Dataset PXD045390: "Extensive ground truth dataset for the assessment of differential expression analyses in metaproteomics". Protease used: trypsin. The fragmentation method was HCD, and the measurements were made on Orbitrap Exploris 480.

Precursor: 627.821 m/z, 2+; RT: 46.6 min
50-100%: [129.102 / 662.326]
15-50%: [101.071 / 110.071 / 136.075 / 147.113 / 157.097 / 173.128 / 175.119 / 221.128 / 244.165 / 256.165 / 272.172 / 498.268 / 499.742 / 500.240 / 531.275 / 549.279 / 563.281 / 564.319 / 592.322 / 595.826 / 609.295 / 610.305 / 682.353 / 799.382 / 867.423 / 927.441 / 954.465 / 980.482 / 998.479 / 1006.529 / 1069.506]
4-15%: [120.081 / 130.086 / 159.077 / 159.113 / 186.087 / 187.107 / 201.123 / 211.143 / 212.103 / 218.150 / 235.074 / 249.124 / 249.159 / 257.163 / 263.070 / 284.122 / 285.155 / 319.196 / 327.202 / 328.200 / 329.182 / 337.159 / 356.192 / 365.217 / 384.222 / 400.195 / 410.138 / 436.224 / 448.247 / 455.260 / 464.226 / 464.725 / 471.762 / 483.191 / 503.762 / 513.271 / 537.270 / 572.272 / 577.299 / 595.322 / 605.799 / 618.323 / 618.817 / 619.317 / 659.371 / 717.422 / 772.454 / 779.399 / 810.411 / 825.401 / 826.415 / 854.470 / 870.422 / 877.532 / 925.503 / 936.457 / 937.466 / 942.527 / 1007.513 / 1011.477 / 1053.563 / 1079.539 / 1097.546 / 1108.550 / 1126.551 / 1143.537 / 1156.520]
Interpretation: TFSM[+15.9949]IKPDATK, probability 0.90
PTMs: oxidation on M4 | Elemental formula: C55H91N13O18S | Calculated mass: 1253.6326 Da | Intensity explained: 23% | Bonds covered: 7 of 10 | Order not shown by the fragments: S3-M4, P7-D8, A9-T10
Ions assigned:
* 147.113 = y(1)
* 319.196 = y(3)
* 531.275 = y(5)
* 659.371 = y(6)
* 772.454 = y(7)
* 1006.529 = y(9)
* 503.762 = y(9)^2
* 577.299 = y(10)^2
* 249.124 = b(2)
* 483.191 = b(4)
* 936.457 = b(8)
* 1108.550 = b(10)
* 129.102 = y(1)-H2O
* 130.086 = y(1)-NH3
* 513.271 = y(5)-H2O
* 942.527 = y(9)-CH4SO
* 471.762 = y(9)-CH4SO^2
* 221.128 = a(2)
* 595.826 = precursor-CH4SO^2
* 618.817 = precursor-H2O^2
* 619.317 = precursor-NH3^2
* 120.081 = immonium F
* 937.466 = b(8) iso1
Probable second peptide in the scan: GVVAGAHPGFADR/2 at m/z 627.32, with b(2) 157.097, y(1) 175.119, b(3) 256.165, b(4) 327.202, b(5) 384.222, b(6) 455.260, b(7) 592.322, y(6) 662.326, y(7) 799.382, y(8) 870.422, y(9) 927.441, y(10) 998.479, y(11) 1097.546